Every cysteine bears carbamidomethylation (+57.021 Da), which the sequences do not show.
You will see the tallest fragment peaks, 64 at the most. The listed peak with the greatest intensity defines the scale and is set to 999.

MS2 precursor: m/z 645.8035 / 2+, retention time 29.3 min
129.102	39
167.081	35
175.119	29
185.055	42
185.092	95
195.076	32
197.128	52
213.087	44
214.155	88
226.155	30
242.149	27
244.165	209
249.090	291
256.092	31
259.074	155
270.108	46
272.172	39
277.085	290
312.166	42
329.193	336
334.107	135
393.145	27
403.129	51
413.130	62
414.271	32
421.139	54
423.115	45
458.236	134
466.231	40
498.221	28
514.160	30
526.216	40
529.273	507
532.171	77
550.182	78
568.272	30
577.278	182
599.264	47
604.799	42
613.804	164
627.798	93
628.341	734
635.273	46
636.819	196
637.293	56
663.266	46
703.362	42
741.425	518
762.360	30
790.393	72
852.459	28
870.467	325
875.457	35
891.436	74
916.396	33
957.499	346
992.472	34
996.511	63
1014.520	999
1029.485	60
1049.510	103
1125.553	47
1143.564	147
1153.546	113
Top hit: M(+15.99)EGSEIVAEGPR
Certainty: 99%
Elemental formula: C52H87N15O21S
Error: +0.2 ppm
Cleavages seen: 11 of 11
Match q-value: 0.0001
Neutral mass: 1289.592 Da
Residues the ladder does not order: none
Ions assigned: y1+ (175.12), b2-CH4SO+ (213.09), a2+ (249.09), b2-H2O+ (259.07), b3-CH4SO+ (270.11), y2+ (272.17), b2+ (277.09), y3-NH3+ (312.17), y3+ (329.19), b3+ (334.11), a4+ (393.15), b4-H2O+ (403.13), b4+ (421.14), y4+ (458.24), y5+ (529.27), b5-H2O+ (532.17), b5+ (550.18), b6-CH4SO+ (599.26), parent-CH4SO++ (613.80), y6+ (628.34), a6+ (635.27), parent-NH3++ (637.29), b6+ (663.27), y7+ (741.43), y8-H2O+ (852.46), y8+ (870.47), y9+ (957.50), y10-H2O+ (996.51), y10+ (1014.52), y11-H2O+ (1125.55), y11+ (1143.56)

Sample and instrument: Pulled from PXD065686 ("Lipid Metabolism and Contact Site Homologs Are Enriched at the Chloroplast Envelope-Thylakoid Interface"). Sample origin: Lathyrus oleraceus. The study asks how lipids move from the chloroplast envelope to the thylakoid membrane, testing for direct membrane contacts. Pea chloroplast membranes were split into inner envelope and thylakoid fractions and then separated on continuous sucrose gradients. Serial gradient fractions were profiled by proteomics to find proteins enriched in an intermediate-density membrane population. Sample conditions: material: chloroplast membrane fraction; extract: sucrose gradient membrane fraction, in-gel tryptic digest. Proteins were cut into peptides with trypsin. Measurements were performed with Orbitrap Eclipse as the instrument.